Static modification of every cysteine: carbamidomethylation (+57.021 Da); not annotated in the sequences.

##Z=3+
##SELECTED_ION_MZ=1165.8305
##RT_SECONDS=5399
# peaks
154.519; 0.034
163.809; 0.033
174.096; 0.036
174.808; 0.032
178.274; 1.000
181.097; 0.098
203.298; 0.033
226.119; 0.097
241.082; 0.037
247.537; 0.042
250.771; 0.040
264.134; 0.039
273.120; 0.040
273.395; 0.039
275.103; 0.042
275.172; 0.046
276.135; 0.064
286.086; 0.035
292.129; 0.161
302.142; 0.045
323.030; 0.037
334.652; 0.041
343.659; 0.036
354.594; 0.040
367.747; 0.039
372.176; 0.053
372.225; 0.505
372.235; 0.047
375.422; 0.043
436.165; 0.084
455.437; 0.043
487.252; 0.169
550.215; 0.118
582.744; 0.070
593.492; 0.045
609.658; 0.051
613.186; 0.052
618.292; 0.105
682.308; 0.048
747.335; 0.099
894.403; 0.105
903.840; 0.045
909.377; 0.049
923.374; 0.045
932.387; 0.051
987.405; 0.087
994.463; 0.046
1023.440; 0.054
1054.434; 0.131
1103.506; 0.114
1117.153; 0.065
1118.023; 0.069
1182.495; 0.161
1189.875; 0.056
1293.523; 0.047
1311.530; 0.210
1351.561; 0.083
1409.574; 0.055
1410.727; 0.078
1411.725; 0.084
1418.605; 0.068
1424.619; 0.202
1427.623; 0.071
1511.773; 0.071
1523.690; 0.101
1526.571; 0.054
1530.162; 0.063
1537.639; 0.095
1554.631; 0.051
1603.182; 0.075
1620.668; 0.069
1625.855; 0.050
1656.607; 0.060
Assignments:
  275.172 y2 +QK
  372.225 y3 +P
  487.252 y4 +D
  618.292 y5 +M
  747.335 y6 +E
  894.403 y7 +F
  1054.434 y8 +C
  1182.495 y9 +Q
  1311.530 y10 +E
  1424.619 y11 +L
  1523.690 y12 +V
  292.129 b2 +YQ
  550.215 b4 +EE
  1351.561 b10
  1537.639 b11 +W
  582.744 y9-H2O++
  1293.523 y10-H2O
  275.103 b2-NH3
  264.134 a2
  372.176 internal-EEI
  436.165 internal-CFQ
Top candidate: YQEEIWSDHYWCFQVLEQCFEMDPQK
Reliability: high, 99%
PTMs: only the fixed ones
Theoretical neutral mass: 3494.4682 Da
Matched intensity: 41%
Bond coverage: 15 of 25
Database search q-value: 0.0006
Source protein: Cell division control protein 7 (CDC7, P06243)
Species: Saccharomyces cerevisiae
Observed mass: 3494.470 Da
Order not shown by the fragments: Y1-Q2, I5-Y10, C12-Q14, Q25-K26

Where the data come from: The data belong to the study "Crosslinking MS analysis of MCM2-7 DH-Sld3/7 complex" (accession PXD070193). Source species: Saccharomyces cerevisiae. The sample: run type: fraction series; material: purified MCM2-7 double hexamer-Sld3/Sld7 protein complex; treatment: BS3 crosslinking; dose: 5 mM BS3; extract: tryptic peptides, size exclusion enriched crosslinked peptides; fraction: SEC fraction 8. The enzyme used for digestion was trypsin. Instrument used: Orbitrap Fusion Lumos.